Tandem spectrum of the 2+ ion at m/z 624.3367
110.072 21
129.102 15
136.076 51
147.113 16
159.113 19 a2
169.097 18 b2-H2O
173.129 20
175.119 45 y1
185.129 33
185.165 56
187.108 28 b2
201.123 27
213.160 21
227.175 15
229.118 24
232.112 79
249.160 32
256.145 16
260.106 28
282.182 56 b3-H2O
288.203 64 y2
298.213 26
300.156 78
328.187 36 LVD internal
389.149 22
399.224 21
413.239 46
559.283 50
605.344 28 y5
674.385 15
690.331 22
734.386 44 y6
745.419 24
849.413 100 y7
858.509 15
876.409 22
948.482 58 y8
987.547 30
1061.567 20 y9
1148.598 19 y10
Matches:
1. VSLVDESMVIR, 0.99
Mods: none | Bonds covered: 8 of 10 | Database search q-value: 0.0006

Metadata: The study covers Spodoptera frugiperda and Trichoplusia ni. Conditions of this sample: strain: Sf21; material: cells; extract: tryptic peptides, high pH reversed-phase prefractionated; method: MaxQuant Andromeda peak list, HCD FTMS. The digesting enzyme was trypsin. The peak lists were processed by MaxQuant, which moves fragments of known charge to their 1+ m/z.